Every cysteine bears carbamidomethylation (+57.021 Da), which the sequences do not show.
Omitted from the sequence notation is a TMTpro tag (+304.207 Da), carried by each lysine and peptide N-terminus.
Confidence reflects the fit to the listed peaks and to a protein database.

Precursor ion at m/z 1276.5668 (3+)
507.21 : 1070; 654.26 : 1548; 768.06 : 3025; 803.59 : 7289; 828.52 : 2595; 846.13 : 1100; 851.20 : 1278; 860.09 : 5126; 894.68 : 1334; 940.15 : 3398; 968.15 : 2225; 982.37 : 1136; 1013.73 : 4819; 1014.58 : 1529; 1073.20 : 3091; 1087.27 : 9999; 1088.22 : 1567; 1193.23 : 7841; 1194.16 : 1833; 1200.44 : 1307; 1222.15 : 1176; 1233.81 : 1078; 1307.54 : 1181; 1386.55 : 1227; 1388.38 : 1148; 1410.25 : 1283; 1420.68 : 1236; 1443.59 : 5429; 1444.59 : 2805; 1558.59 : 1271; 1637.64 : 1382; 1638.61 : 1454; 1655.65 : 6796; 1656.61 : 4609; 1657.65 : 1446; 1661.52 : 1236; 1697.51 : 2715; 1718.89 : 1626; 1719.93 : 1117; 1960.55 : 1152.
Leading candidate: QTFTGHESDINAICFFPN[Deamidated]GN[Deamidated]AFATGSDDATCR
P(correct): 0.90
Other candidates: none
Modifications: deamidation on N18 and deamidation on N20
Monoisotopic mass: 3826.6800 Da
Error: -0.4 ppm
Matched intensity: 78%
Backbone bonds with an ion: 15 of 31
Precursor neutral mass: 3826.679 Da
Order taken from the database: Q1-D9, N20-A21, T24-D28, A29-R32
Annotated peaks:
507.21  y4
654.26  b9^2
768.06  b11^2
803.59  b12^2
828.52  y16^2
860.09  b13^2
940.15  b14^2
982.37  y9
1013.73  b15^2
1087.27  b16^2
1193.23  b18^2
1200.44  y11
1307.54  b9
1386.55  y13
1388.38  b22^2
1420.68  b10
1443.59  y14
1444.59  y14 iso1
1558.59  y15
1637.64  y16-H2O
1638.61  y16-H2O iso1
1655.65  y16
1656.61  y16 iso1
1661.52  b28^2
1718.89  b13
1719.93  b13 iso1

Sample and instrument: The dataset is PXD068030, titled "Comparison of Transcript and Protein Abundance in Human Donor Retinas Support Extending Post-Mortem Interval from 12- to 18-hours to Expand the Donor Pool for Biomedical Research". Organism of origin: Homo sapiens. Sample conditions: material: retina (macular punch inferior to fovea); mixed in multiplex: post-mortem interval 12 h and 18 h, 7 donors; fraction: high pH fraction 22% acetonitrile. The digestion used trypsin. The mass spectrometer used was Orbitrap Eclipse, with CID as the fragmentation method. Fragment tolerance: 0.5 m/z.